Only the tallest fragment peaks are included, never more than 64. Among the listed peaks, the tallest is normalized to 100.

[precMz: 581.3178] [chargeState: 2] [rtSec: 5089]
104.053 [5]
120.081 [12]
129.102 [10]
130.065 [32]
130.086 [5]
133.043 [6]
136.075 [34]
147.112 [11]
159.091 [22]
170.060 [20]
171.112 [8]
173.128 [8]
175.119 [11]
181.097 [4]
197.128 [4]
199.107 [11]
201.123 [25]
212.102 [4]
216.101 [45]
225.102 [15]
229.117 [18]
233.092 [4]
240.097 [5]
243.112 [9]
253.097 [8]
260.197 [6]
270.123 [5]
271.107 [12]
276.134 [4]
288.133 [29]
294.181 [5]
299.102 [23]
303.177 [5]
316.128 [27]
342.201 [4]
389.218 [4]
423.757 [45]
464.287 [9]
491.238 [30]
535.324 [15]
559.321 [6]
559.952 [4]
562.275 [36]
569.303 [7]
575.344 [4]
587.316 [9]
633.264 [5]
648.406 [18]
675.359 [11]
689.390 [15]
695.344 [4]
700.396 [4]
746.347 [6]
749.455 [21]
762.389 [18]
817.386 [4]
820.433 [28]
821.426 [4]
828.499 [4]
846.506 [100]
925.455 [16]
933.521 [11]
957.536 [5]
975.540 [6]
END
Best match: WEPTIAGFIK (near certain)
Modified residues: none | Molecular formula: C57H84N12O14 | Precursor error: -1.7 ppm | Intensity explained: 40% | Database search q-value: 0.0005 | Observed mass: 1160.621 Da | Residues whose order the peaks leave open: G7-F8
Ion assignments: 147.112 is y1; 260.197 is y2; 464.287 is y4; 535.324 is y5; 648.406 is y6; 749.455 is y7; 846.506 is y8; 423.757 is y8^2; 975.540 is y9; 316.128 is b2; 129.102 is y1-H2O; 130.086 is y1-NH3; 828.499 is y8-H2O; 957.536 is y9-H2O; 288.133 is a2; 276.134 is internal AGF; 389.218 is internal IAGF; 587.316 is internal PTIAGF; 120.081 is imm F; 159.091 is imm W

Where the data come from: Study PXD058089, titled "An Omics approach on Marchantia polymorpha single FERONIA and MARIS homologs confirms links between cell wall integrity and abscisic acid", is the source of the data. The analysed material came from Marchantia polymorpha. Conditions of this sample: run type: fraction series; material: thallus with rhizoids; pooled conditions: Tak-1, Tak-2, Mpfer-1, Mpmri-1; extract: strong cation exchange fractionation; fraction: SCX fraction 8. The proteins were cleaved with trypsin. MS/MS on Q Exactive Plus, fragmentation by HCD.